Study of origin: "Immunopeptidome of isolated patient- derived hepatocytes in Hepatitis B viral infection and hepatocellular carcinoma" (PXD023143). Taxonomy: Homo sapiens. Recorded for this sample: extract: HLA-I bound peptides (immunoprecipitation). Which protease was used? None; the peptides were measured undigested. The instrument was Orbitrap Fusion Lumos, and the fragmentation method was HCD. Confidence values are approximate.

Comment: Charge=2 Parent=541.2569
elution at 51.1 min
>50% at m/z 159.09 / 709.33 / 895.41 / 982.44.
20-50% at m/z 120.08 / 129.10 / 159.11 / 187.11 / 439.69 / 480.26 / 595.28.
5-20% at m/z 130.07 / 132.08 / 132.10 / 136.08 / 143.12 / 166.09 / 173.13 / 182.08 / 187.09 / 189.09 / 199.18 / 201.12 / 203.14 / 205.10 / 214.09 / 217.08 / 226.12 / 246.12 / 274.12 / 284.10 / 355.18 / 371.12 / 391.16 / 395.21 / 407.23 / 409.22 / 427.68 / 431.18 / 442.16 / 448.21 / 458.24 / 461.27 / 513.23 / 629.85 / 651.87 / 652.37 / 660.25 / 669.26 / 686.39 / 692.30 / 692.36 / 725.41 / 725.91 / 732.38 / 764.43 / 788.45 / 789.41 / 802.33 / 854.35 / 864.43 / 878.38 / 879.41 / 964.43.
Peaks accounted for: 136.08 immonium Y, 159.09 immonium W, 159.11 a2, 182.08 y1, 187.11 b2, 246.12 internal SW-CO, 274.12 internal SW, 355.18 b3-H2O, 409.22 y3, 439.69 y7-NH3(2+), 448.21 y7(2+), 480.26 y4, 595.28 y5, 692.30 y6-NH3, 709.33 y6, 878.38 y7-NH3, 895.41 y7, 964.43 y8-H2O, 982.44 y8
Likeliest peptide: VSWNDARAY
Conf.: confident
Runners-up: none
Modifications: none; Theoretical neutral mass: 1080.4989 Da; Precursor error: +0.4 ppm; Explained intensity: 60%; Bond coverage: 7 of 8; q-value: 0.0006; Protein: Inactive C-alpha-formylglycine-generating enzyme 2 (SUMF2, Q8NBJ7); Protein positions: 147-155; Measured neutral mass: 1080.499 Da; Order taken from the database: R7-A8